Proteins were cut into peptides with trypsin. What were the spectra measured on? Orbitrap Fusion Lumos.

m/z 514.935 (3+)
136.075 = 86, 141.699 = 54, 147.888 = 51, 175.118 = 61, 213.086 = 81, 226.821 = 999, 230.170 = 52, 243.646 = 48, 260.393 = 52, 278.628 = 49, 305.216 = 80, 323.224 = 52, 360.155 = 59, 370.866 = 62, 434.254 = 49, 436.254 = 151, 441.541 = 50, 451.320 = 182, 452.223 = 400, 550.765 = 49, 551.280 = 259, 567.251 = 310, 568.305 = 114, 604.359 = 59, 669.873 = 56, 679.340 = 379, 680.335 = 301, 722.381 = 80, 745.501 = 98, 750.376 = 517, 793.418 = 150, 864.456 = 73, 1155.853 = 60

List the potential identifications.
1. [TMTpro]-MDQALLDGGYR (secure, 99%)

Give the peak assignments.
{"Imm-Y": 136.075, "y1": 175.118, "whole tag": 305.216, "b1": 436.254, "y4": 452.223, "b2": 551.280, "y5": 567.251, "b3": 679.340, "y6": 680.335, "a4": 722.381, "b4": 750.376, "y7": 793.418, "y8": 864.456}

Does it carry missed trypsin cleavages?
It has none.

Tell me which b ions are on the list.
b1, b2, b3 and b4.